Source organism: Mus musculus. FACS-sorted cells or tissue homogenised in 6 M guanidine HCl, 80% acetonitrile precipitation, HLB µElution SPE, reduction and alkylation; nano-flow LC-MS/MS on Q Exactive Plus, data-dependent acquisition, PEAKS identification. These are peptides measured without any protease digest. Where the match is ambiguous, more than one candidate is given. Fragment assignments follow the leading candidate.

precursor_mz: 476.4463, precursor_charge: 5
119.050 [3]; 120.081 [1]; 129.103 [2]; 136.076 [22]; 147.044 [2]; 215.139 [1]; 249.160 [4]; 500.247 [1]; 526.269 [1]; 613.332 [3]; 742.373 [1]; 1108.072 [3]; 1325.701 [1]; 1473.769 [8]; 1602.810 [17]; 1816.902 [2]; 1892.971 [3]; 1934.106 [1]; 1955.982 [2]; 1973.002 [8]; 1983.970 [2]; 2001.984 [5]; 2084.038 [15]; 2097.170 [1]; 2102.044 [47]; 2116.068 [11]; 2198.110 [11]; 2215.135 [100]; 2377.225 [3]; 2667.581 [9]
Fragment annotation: 215.14 (y2 +PV), 1473.77 (y11), 1602.81 (y12 +E), 1816.90 (y14 +VD), 1973.00 (y15 +R), 2102.04 (y16 +E), 2215.14 (y17 +L), 1108.07 (y17++), 1325.70 (y10-NH3), 1955.98 (y15-NH3), 2084.04 (y16-H2O), 2198.11 (y17-NH3), 249.16 (a2), 500.25 (int. ERVD), 136.08 (Y immonium)
Likeliest peptide: YLERVDEMHRRKYARC(+57.02)PV
Certainty: 0.90
Modified residues: carbamidomethylation on C16; Formula: C102H164N34O28S2; Calculated mass: 2377.1896 Da; Precursor error: +2.3 ppm; Explained intensity: 84%; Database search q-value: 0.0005; Protein's organism: Mus musculus; Stretches of unproven order: V5-D6, M8-C16, P17-V18